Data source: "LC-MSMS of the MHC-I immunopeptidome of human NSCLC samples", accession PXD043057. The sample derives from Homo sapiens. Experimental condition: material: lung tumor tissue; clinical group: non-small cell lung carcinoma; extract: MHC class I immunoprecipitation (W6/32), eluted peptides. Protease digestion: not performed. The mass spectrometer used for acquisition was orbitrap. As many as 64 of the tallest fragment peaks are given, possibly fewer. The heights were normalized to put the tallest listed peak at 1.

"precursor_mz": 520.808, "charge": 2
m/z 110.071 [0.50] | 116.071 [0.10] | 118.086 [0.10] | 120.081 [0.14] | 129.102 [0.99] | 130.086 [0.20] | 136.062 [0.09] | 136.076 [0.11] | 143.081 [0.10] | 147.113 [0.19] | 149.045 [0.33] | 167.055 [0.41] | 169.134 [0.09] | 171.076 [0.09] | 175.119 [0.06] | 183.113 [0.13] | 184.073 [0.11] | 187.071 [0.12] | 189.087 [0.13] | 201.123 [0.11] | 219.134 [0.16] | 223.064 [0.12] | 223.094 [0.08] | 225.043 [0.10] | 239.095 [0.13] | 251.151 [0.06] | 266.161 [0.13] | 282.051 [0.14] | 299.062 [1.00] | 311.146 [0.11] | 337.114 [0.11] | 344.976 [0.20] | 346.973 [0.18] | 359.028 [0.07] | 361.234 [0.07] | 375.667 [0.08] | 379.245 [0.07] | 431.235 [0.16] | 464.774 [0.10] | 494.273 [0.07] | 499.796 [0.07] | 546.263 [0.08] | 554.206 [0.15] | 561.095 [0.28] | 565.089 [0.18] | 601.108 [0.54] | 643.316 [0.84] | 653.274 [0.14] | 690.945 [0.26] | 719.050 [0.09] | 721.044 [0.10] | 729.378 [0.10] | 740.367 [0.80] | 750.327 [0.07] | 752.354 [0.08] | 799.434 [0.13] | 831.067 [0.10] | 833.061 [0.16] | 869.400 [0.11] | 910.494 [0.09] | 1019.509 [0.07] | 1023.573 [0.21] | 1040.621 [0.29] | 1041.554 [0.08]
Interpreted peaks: y1 +V 118.086, y2 +T 219.134, y7 799.434, b3 +KLH 379.245, y2-H2O 201.123, b3-H2O 361.234, immonium H 110.071
Possible peptides:
1) KLHKEVSTV 0.90
Theoretical neutral mass: 1039.6026 Da
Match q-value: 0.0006
Neutral mass: 1039.601 Da